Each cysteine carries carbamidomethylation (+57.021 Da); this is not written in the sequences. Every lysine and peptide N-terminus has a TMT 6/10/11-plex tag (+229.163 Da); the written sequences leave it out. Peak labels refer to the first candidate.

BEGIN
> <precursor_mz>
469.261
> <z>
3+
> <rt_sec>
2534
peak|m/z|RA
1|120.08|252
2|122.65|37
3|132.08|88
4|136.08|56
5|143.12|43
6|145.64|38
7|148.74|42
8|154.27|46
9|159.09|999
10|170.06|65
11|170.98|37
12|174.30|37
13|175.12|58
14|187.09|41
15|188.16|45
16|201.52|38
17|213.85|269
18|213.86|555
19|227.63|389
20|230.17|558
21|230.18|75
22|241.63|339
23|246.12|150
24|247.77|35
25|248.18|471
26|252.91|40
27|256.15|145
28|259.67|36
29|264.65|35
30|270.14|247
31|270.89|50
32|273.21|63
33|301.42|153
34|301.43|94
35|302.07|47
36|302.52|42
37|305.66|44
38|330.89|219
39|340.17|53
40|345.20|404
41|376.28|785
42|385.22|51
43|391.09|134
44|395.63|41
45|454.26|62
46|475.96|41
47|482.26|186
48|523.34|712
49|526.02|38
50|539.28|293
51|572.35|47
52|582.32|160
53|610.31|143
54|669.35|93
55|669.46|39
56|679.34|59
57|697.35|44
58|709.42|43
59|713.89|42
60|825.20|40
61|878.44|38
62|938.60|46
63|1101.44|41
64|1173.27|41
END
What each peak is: y1 +K (376.28); y2 +F (523.34); y3 +W (709.42); b1 +D (345.20); b2 +H (482.26); b2++ (241.63); b3 +G (539.28); b3++ (270.14); b4 +A (610.31); b4++ (305.66); b5 +S (697.35); b5-H2O (679.34); b5-H2O++ (340.17); a2 (454.26); a4 (582.32); a5 (669.35); F immonium (120.08); W immonium (159.09); cleaved tag (230.17)
Proposed sequence: DHGASWFK, probability 0.99
Chemical formula: C60[13C]8H98N14[15N]2O16
Monoisotopic mass: 1404.7556 Da
Protein match: Mitogen-activated protein kinase kinase kinase 5 (Map3k5, O35099)
Residues: 420-427
Species: Mus musculus
Observed mass: 1404.761 Da

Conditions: Material from Mus musculus was analysed. Sample conditions: run type: fraction series; material: hippocampus; time: 12 months of age; extract: RIPA-insoluble fraction (8 M urea, 2% SDS); tmt mix: wild type and N40K transgenic; fraction: 15. enzyme=trypsin. The instrument in this experiment was Q Exactive HF; ions were fragmented by HCD.